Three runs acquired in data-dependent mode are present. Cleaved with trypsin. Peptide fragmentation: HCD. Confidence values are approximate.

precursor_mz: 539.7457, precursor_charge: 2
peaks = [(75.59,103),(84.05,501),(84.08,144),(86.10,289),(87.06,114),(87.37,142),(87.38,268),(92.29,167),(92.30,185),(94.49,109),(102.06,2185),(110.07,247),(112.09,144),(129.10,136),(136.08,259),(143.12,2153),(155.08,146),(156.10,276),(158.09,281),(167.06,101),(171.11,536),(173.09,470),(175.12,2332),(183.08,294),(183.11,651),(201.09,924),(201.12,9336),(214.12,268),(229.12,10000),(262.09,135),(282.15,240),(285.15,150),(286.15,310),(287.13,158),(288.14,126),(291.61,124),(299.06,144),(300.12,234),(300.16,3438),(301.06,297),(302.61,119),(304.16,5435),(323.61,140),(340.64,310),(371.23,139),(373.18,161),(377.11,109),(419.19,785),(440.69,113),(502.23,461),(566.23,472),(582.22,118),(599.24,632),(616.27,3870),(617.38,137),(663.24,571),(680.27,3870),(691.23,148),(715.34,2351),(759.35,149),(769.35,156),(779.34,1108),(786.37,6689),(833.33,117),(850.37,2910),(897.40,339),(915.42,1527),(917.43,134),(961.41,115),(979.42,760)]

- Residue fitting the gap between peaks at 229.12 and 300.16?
  A difference of 71.04 is observed; it matches alanine (A), residue mass 71.04.

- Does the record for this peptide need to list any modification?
  Yes, the following: oxidation on M6.

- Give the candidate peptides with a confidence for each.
    VEAVNM[Oxidation]DER	99%

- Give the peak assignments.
  84.05 = Imm-E-H2O, 87.06 = Imm-N, 102.06 = Imm-E, 112.09 = Imm-R-NH3, 143.12 = int(AV-CO), 158.09 = y1-NH3, 171.11 = int(AV), 173.09 = int(EA-CO), 175.12 = y1, 183.08 = int(EA-H2O), 201.09 = int(EA), 201.12 = a2, 214.12 = int(VN), 229.12 = b2, 262.09 = int(NM[Oxidation]), 282.15 = b3-H2O, 285.15 = int(AVN), 286.15 = y2-H2O, 287.13 = y2-NH3, 300.16 = b3, 304.16 = y2, 340.64 = y5^2, 377.11 = int(NM[Oxidation]D), 419.19 = y3, 566.23 = y4, 616.27 = y5-CH4SO, 663.24 = y5-NH3, 680.27 = y5, 715.34 = y6-CH4SO, 779.34 = y6, 786.37 = y7-CH4SO, 850.37 = y7, 915.42 = y8-CH4SO, 961.41 = y8-H2O, 979.42 = y8

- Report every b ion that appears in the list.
  b2 and b3.